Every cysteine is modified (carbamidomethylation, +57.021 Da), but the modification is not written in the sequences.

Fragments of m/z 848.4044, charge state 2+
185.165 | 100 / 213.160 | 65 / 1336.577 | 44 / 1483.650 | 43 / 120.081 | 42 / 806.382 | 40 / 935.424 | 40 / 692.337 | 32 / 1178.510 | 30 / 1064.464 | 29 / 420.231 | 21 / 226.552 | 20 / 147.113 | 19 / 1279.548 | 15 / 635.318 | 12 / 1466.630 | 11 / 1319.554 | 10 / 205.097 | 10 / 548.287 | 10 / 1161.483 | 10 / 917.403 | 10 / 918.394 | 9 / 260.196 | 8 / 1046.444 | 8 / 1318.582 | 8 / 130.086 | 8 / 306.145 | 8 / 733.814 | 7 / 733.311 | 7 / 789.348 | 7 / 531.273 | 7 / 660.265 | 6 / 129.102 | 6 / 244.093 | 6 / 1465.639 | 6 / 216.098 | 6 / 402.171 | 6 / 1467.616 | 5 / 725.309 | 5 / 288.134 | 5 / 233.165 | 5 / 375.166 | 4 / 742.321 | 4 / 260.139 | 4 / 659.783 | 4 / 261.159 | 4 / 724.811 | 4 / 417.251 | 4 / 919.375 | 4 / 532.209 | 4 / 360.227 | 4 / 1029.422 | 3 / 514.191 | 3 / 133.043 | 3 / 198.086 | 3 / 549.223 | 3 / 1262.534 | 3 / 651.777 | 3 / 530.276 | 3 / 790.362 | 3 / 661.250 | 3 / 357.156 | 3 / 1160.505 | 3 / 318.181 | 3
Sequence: VIFGTNEENGSQCLK
Assignment confidence: 0.99
Mods: only the fixed ones | Chemical formula: C71H114N20O26S | Theoretical neutral mass: 1694.7934 Da | Error: +0.5 ppm | Intensity explained: 89% | Precursor neutral mass: 1694.794 Da | Residues whose order the peaks leave open: V1-I2
Ion assignments:
185.165 | 100 a2 / 213.160 | 65 b2 / 1336.577 | 44 y12 / 1483.650 | 43 y13 / 120.081 | 42 imm F / 806.382 | 40 y7 / 935.424 | 40 y8 / 692.337 | 32 y6 / 1178.510 | 30 y10 / 1064.464 | 29 y9 / 420.231 | 21 y3 / 226.552 | 20 unassigned / 147.113 | 19 y1 / 1279.548 | 15 y11 / 635.318 | 12 y5 / 1466.630 | 11 y13-NH3 / 1319.554 | 10 y12-NH3 / 205.097 | 10 internal FG / 548.287 | 10 y4 / 1161.483 | 10 y10-NH3 / 917.403 | 10 y8-H2O / 918.394 | 9 y8-NH3 / 260.196 | 8 y2 / 1046.444 | 8 y9-H2O / 1318.582 | 8 y12-H2O / 130.086 | 8 y1-NH3 / 306.145 | 8 internal FGT / 733.814 | 7 y13-NH3^2 / 733.311 | 7 unassigned / 789.348 | 7 y7-NH3 / 531.273 | 7 unassigned / 660.265 | 6 unassigned / 129.102 | 6 y1-H2O / 244.093 | 6 internal NE / 1465.639 | 6 y13-H2O / 216.098 | 6 internal TN / 402.171 | 6 unassigned / 1467.616 | 5 unassigned / 725.309 | 5 unassigned / 288.134 | 5 internal FGT-H2O / 233.165 | 5 internal IF-CO / 375.166 | 4 unassigned / 742.321 | 4 y13^2 / 260.139 | 4 unassigned / 659.783 | 4 y12-H2O^2 / 261.159 | 4 internal IF / 724.811 | 4 unassigned / 417.251 | 4 b4 / 919.375 | 4 unassigned / 532.209 | 4 unassigned / 360.227 | 4 b3 / 1029.422 | 3 unassigned / 514.191 | 3 unassigned / 133.043 | 3 imm C(cam) / 198.086 | 3 internal TN-H2O / 549.223 | 3 unassigned / 1262.534 | 3 y11-NH3 / 651.777 | 3 unassigned / 530.276 | 3 y4-H2O / 790.362 | 3 y14-NH3^2 / 661.250 | 3 unassigned / 357.156 | 3 unassigned / 1160.505 | 3 y10-H2O / 318.181 | 3 internal IFG

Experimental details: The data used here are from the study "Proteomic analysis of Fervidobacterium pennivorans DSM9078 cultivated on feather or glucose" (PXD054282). The sample derives from Fervidobacterium pennivorans DSM 9078. Recorded for this sample: strain: DSM 9078; genome: CP003260. Digestion of the proteins employed trypsin. Note that the instrument was Orbitrap Exploris 480.